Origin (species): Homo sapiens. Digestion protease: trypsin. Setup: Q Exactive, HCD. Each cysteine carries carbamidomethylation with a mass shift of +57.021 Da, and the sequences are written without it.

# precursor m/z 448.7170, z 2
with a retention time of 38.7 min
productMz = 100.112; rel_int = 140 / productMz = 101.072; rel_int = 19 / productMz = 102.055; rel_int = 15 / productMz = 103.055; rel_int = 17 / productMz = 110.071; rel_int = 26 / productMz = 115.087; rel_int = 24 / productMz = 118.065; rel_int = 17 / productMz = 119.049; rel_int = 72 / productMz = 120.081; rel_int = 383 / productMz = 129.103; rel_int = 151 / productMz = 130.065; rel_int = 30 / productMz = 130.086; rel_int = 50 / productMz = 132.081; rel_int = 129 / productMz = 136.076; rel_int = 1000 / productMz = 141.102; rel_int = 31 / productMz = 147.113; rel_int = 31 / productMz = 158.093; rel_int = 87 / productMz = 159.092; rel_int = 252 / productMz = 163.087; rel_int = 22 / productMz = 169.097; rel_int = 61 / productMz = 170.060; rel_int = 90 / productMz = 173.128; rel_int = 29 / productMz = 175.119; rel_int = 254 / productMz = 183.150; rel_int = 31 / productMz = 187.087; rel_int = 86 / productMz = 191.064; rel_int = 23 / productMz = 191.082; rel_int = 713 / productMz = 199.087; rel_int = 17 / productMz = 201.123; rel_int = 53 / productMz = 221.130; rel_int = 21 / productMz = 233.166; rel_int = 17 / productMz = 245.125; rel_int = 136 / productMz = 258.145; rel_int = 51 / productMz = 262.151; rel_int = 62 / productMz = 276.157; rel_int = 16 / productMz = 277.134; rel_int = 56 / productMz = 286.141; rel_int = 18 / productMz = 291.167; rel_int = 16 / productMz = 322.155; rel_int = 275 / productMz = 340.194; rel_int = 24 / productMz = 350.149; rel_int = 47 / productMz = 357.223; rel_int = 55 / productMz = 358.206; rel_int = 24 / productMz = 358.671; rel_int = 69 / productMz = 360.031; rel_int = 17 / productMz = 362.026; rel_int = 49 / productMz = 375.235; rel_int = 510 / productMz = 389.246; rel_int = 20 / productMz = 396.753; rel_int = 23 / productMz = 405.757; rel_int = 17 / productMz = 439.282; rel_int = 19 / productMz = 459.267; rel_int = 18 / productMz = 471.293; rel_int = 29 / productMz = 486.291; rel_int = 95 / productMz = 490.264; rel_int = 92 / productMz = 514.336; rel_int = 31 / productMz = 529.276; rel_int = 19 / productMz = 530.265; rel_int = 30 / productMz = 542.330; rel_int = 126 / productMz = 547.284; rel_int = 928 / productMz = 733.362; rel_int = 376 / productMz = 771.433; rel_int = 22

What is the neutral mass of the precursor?
M = (m/z − 1.00728) × 2 = 895.419 Da.

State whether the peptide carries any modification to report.
No modification to report.

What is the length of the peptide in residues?
7 amino acid residues.

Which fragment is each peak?
136.076 immonium Y | 158.093 y1-NH3 | 159.092 immonium W | 173.128 int. IS-CO | 175.119 y1 | 201.123 int. IS | 245.125 y2-NH3 | 262.151 y2 | 286.141 int. GDI | 322.155 a2 | 350.149 b2 | 357.223 y3-H2O | 358.206 y3-NH3 | 358.671 y6-NH3²⁺ | 375.235 y3 | 490.264 y4 | 529.276 y5-H2O | 547.284 y5 | 733.362 y6

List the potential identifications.
1. YWGDISR (99%)

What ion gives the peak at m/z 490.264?
Peak m/z 490.264 -> y4: the last 4 residues (DISR), charge 1+.

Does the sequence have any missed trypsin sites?
There are none.

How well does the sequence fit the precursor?
Since the calculated m/z is 448.7167, the error works out to +0.7 ppm.

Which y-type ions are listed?
y1, y2, y3, y4, y5 and y6.